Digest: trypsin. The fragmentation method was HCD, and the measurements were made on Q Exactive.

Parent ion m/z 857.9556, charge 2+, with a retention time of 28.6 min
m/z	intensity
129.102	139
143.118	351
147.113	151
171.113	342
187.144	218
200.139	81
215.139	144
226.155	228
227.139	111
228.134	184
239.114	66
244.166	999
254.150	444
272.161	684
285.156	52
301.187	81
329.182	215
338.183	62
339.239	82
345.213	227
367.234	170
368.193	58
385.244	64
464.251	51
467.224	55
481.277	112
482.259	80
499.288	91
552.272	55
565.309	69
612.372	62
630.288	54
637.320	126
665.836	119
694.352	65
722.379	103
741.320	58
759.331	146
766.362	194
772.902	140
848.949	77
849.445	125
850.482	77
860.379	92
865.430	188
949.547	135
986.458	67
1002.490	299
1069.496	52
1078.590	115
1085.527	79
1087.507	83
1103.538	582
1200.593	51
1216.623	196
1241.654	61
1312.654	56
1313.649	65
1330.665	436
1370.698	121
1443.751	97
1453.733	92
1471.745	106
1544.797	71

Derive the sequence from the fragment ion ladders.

Converting the precursor at m/z 857.9556 (2+) to neutral mass gives 1713.897 Da.

Start at 19.018 (water plus a proton) and follow the y series from the C-terminus:
y1 147.113: +128.095 = K
y2 244.166: +97.053 = P
y3 345.213: +101.047 = T
y5 637.320: +292.107 = possibly E + Y
y6 766.362: +129.042 = E
y7 865.430: +99.068 = V
y8 1002.490: +137.060 = H
y9 1103.538: +101.048 = T
y10 1216.623: +113.085 = L/I
y11 1330.665: +114.042 = N
y12 1443.751: +113.086 = L/I
y13 1544.797: +101.046 = T
MH+ exceeds the last y ion by 170.11, corresponding to possibly A + V, or G + L/I

b ladder, read from the N-terminal end, beginning with a proton (1.007):
b2 171.113: +170.106 = possibly A + V, or G + L/I
b3 272.161: +101.048 = T
b4 385.244: +113.083 = L/I
b5 499.288: +114.044 = N
b6 612.372: +113.084 = L/I
b8 850.482: +238.110 = possibly H + T
b9 949.547: +99.065 = V
b10 1078.590: +129.043 = E
b11 1241.654: +163.064 = Y
b12 1370.698: +129.044 = E
b13 1471.745: +101.047 = T
Subtracting water and the last b ion from MH+: 225.15 = possibly K + P

Reading, N- to C-terminus: [gap 170.106]TLNLTHVEYETPK (unresolved stretches are given as masses). Mass does not tell L from I, so L stands for either.

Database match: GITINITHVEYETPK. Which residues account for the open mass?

170.106: GI, 170.106 by calculation
Whole peptide: calculated 1713.894 Da, measured 1713.897.

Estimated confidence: secure
What each peak is: 147.11 is y1 +K; 244.17 is y2 +P; 345.21 is y3 +T; 637.32 is y5 +YE; 766.36 is y6 +E; 865.43 is y7 +V; 1002.49 is y8 +H; 1103.54 is y9 +T; 552.27 is y9(2+); 1216.62 is y10 +I; 1330.67 is y11 +N; 665.84 is y11(2+); 1443.75 is y12 +I; 722.38 is y12(2+); 1544.80 is y13 +T; 772.90 is y13(2+); 171.11 is b2 +GI; 272.16 is b3 +T; 385.24 is b4 +I; 499.29 is b5 +N; 612.37 is b6 +I; 850.48 is b8 +TH; 949.55 is b9 +V; 1078.59 is b10 +E; 1241.65 is b11 +Y; 1370.70 is b12 +E; 1471.75 is b13 +T; 129.10 is y1-H2O; 226.16 is y2-H2O; 227.14 is y2-NH3; 1085.53 is y9-H2O; 1312.65 is y11-H2O; 1313.65 is y11-NH3; 254.15 is b3-H2O; 367.23 is b4-H2O; 481.28 is b5-H2O; 482.26 is b5-NH3; 1453.73 is b13-H2O; 143.12 is a2; 848.95 is precursor-H2O(2+); 849.45 is precursor-NH3(2+); 187.14 is int IT-CO; 200.14 is int IN-CO; 215.14 is int IT; 228.13 is int IN; 239.11 is int TH; 329.18 is int TIN; 338.18 is int THV; 467.22 is int THVE